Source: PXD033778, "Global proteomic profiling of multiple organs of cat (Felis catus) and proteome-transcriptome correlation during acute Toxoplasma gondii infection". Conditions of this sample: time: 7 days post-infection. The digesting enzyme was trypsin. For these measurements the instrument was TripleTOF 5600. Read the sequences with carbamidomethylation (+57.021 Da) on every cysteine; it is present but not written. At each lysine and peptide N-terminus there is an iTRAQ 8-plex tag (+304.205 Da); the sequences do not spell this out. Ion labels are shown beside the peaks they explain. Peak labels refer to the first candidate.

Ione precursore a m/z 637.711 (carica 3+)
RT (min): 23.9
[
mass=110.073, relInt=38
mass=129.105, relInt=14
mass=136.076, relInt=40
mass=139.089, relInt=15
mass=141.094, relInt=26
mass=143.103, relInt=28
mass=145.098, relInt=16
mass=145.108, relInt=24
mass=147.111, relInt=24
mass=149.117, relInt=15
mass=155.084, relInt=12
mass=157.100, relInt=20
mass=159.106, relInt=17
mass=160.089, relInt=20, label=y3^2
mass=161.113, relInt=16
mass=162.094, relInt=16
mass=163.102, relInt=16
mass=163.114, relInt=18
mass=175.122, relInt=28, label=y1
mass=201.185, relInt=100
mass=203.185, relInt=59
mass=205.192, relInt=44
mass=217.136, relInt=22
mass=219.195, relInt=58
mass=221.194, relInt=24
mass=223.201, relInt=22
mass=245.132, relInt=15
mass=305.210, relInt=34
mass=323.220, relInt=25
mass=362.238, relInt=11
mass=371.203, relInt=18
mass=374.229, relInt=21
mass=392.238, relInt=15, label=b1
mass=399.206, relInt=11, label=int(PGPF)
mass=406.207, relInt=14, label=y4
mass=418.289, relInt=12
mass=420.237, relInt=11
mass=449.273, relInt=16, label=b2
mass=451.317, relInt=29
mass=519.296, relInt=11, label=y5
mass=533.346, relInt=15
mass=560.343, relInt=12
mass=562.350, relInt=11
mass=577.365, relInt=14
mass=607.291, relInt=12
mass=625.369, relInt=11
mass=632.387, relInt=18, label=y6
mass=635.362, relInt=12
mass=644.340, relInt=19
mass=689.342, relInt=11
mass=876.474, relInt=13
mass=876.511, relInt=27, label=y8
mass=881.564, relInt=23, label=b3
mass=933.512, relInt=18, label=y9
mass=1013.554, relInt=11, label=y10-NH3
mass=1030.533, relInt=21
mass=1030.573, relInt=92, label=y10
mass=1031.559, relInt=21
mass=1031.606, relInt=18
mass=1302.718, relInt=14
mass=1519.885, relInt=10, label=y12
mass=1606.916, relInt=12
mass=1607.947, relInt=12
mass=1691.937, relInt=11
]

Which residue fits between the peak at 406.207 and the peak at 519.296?
The peaks are 113.089 apart, matching leucine or isoleucine (L/I) with residue mass 113.084.

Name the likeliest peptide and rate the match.
SGKPGPFLLSGSR [high]

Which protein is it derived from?
Platelet-activating factor acetylhydrolase IB subunit beta (PAFAH1B1, B0LSW3), residues 304 to 316.